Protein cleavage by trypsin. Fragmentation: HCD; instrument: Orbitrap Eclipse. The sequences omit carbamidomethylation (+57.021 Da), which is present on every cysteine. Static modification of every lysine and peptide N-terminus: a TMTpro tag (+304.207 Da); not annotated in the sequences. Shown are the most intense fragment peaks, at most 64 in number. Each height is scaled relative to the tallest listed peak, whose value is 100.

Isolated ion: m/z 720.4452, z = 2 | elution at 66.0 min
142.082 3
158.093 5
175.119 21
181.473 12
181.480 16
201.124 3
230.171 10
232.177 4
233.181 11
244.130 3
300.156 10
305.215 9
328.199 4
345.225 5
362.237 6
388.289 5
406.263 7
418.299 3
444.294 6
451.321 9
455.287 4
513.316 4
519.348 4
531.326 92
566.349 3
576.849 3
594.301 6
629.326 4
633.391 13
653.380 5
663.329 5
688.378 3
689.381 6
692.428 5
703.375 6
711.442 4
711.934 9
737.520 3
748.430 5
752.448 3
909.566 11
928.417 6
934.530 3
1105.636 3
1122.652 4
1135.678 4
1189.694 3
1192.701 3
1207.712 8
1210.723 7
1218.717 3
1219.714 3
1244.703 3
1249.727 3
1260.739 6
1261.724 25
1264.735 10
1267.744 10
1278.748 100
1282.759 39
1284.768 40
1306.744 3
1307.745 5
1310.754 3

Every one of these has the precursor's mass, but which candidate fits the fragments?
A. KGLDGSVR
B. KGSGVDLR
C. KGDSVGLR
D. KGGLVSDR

Which one? C, KGDSVGLR. Matched b and y ions per candidate: 4 for A, 5 for B, 9 for C and 4 for D.

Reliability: high, 99%
Interpreted peaks:
  158.093 y(1)-NH3
  175.119 y(1)
  244.130 internal-SVG
  305.215 tag ion
  328.199 y(3)-NH3
  345.225 y(3)
  444.294 y(4)
  513.316 y(5)-H2O
  531.326 y(5)
  576.849 b(6)++
  629.326 y(6)-NH3
  633.391 b(7)++
  703.375 y(7)
  711.442 precursor-H2O++
  711.934 precursor-NH3++
  737.520 b(1)
  909.566 b(3)